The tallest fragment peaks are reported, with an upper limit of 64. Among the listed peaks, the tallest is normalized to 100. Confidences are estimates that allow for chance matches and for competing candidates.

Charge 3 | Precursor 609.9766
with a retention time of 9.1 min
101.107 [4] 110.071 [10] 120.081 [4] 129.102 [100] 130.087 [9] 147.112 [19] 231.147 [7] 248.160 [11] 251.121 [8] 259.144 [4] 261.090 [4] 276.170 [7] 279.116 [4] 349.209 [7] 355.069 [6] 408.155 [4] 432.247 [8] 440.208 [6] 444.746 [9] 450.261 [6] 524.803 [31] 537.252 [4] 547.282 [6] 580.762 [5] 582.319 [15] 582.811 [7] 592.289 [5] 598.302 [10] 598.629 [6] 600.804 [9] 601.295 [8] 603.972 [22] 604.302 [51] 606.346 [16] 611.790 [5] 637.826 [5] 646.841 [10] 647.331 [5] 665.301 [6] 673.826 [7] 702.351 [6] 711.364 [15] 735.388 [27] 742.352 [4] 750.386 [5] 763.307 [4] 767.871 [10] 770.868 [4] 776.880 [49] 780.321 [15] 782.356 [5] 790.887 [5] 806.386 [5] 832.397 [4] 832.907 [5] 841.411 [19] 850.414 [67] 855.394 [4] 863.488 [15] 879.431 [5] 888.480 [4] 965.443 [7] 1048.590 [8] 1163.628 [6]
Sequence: GRPGADEASGC[+71.0371]LAGQVLR
Probability: 25%
Observed mass: 1826.908 Da
Interpreted peaks: {"604.30": "precursor-NH3+++", "603.97": "precursor-H2O+++", "665.30": "b7-H2O", "637.83": "y12++", "770.87": "b16++", "537.25": "b6-NH3"}

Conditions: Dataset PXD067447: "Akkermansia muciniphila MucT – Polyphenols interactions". The sample was sourced from Akkermansia muciniphila ATCC BAA-835. Sample details: strain: MucT (ATCC BAA-835); material: cells; medium: basal medium; treatment: vehicle control; time: 21 h. The digesting enzyme was trypsin. The spectra come from Orbitrap Exploris 480, and fragmentation was by HCD.